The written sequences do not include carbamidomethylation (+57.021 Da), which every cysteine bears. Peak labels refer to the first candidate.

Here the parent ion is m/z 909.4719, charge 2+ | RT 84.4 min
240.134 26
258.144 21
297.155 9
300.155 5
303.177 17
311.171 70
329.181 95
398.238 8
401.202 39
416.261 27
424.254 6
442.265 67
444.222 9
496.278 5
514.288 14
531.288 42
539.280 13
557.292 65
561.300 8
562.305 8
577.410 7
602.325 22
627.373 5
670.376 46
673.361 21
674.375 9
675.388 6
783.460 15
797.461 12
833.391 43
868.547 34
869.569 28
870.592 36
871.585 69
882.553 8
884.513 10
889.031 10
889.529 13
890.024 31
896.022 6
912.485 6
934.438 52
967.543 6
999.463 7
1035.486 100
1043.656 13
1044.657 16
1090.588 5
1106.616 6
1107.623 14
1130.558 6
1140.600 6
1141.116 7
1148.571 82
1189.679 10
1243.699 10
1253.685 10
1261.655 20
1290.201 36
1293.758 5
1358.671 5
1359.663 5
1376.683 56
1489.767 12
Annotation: y2 (303.177) | y3 (416.261) | y4 (531.288) | y5 (602.325) | y6 (673.361) | y7 (833.391) | y8 (934.438) | y9 (1035.486) | y10 (1148.571) | y11 (1261.655) | y12 (1376.683) | y13 (1489.767) | b2 (258.144) | b3 (329.181) | b4 (442.265) | b5 (557.292) | b6 (670.376) | b7 (783.460) | b8 (884.513) | y10-H2O (1130.558) | y12-H2O (1358.671) | y12-NH3 (1359.663) | b2-H2O (240.134) | b3-H2O (311.171) | b4-H2O (424.254) | b5-H2O (539.280) | b9-H2O (967.543) | int(AID) (300.155) | int(TAID) (401.202)
Candidate peptides:
1. (carb)-LTAIDILTTCAADIQR, probability 99%
Modifications: carbamylation on the N-terminus
Formula: C76H132N22O27S
Error: -3.3 ppm
Intensity explained: 67%
From protein: U5 small nuclear ribonucleoprotein 200 kDa helicase (SNRNP200, O75643)
Stretches of unproven order: L1-T2, Q15-R16

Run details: Sample from Homo sapiens. Conditions of this sample: strain: BT-474; material: cultured breast cancer cells; extract: full proteome, hydrophilic strong anion exchange fractionation; fraction: 8. The proteins were cleaved with trypsin. Fragmentation was carried out by HCD.